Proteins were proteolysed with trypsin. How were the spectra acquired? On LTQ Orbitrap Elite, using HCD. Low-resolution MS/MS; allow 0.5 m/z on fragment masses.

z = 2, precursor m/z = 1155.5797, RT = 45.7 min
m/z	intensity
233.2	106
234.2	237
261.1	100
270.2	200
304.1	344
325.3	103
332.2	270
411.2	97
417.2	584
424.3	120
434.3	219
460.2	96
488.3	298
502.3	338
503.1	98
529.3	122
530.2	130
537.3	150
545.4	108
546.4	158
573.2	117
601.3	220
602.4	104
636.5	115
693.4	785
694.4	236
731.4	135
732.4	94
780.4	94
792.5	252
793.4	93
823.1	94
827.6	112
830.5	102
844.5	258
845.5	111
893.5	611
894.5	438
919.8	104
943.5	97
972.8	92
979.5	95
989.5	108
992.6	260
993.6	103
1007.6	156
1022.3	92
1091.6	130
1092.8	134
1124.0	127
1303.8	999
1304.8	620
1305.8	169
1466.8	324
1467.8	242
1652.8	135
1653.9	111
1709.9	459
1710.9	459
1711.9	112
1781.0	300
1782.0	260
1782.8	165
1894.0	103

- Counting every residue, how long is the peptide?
  23 residues in total.

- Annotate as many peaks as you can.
  234.2 = y2 | 434.3 = y4 | 636.5 = y6 | 693.4 = y7 | 792.5 = y8 | 893.5 = y9 | 992.6 = y10 | 1091.6 = y11 | 546.4 = y11²⁺ | 1303.8 = y13 | 1466.8 = y14 | 1652.8 = y16 | 1709.9 = y17 | 1781.0 = y18 | 1894.0 = y19 | 270.2 = b3 | 417.2 = b4 | 530.2 = b5 | 601.3 = b6 | 844.5 = b9 | 1007.6 = b10 | 989.5 = b10-H2O | 502.3 = a5 | 979.5 = a10 | 602.4 = b6 isotope | 694.4 = y7 isotope | 793.4 = y8 isotope | 845.5 = b9 isotope | 894.5 = y9 isotope | 993.6 = y10 isotope | 1304.8 = y13 isotope | 1467.8 = y14 isotope | 1653.9 = y16 isotope | 1710.9 = y17 isotope | 1782.0 = y18 isotope

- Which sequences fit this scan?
  IGVM(ox)IAGGEYPDVVTVGSDTVSK
How sure: 99%

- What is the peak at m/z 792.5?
  mz=792.5; ion=y8; description=the last 8 residues (VGSDTVSK), charge 1+